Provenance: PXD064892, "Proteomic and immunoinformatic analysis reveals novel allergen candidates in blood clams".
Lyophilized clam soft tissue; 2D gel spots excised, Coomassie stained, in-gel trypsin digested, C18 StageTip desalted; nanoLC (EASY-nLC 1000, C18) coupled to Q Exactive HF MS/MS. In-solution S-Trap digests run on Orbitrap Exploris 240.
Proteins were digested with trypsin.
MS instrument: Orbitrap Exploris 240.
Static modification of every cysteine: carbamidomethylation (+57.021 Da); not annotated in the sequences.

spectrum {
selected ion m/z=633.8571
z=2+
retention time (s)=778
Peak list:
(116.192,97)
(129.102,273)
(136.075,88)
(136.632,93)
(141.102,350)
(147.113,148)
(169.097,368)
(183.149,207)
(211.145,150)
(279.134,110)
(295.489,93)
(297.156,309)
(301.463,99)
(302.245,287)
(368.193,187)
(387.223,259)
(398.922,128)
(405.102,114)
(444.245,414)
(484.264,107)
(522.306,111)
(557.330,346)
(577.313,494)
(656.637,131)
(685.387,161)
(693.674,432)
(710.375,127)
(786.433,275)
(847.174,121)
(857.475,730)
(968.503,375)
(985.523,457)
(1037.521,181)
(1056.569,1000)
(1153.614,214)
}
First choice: IPAQATQLGPE[Methyl]K, strong, 90%
Modified residues: methylation on E11 | Chemical formula: C56H95N15O18 | Precursor mass error: +1.3 ppm | Precursor neutral mass: 1265.700 Da | Residues the ladder does not order: P10-E11
Matched peaks: y10+ at 1056.569, y8+ at 857.475, y11++ at 577.313, y9+ at 985.523, y4+ at 444.245, y9-NH3+ at 968.503, int. PA at 169.097, int. PA-CO at 141.102, y5+ at 557.330, int. PAQ at 297.156, y7+ at 786.433, y1-H2O+ at 129.102, y3+ at 387.223, y11+ at 1153.614, a2+ at 183.149, int. PAQA at 368.193, y6+ at 685.387, b2+ at 211.145, y1+ at 147.113, b7+ at 710.375, y9-H2O++ at 484.264